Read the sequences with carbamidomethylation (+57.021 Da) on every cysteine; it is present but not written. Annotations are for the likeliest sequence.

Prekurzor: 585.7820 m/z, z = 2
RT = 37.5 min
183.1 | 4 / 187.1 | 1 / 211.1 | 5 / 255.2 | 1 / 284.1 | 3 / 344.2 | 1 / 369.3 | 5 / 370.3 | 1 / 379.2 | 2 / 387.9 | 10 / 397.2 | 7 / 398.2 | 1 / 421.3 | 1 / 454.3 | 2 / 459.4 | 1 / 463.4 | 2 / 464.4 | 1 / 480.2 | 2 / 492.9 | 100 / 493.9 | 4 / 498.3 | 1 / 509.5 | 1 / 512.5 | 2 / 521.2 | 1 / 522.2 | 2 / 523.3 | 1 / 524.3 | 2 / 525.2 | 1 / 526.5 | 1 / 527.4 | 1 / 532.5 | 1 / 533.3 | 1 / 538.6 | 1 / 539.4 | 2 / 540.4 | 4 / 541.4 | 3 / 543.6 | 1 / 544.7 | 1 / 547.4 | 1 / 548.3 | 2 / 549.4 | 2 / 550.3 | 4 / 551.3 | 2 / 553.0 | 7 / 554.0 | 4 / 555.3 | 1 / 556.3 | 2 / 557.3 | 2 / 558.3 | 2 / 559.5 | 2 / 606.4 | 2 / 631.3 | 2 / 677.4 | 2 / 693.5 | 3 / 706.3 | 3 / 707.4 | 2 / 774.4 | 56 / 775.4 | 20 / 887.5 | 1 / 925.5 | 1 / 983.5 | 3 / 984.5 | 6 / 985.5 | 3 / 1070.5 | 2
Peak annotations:
y(9)^2	492.9
y(7)	774.4
y(7)+i	775.4
y(7)^2	387.9
b(4)	397.2
y(9)	984.5
a(4)	369.3
y(9)+i	985.5
b(3)	284.1
y(10)^2	557.3
b(4)+i	398.2
Potential peptides: {"GEPLPANAMDR": "99%"}
Mods: none; Chemical formula: C48H79N15O17S; Theoretical neutral mass: 1169.5499 Da; Error: -0.4 ppm; Explained intensity: 67%; Bonds covered: 4 of 10; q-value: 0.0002

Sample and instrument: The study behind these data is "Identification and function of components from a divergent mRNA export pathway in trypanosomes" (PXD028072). The sample was sourced from Trypanosoma cruzi Dm28c. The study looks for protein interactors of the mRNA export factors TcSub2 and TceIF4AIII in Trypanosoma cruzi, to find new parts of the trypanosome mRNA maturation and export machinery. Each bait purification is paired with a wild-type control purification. The sample was digested using trypsin. Source instrument: LTQ Orbitrap XL ETD. Expect fragment mass errors of up to 0.5 m/z.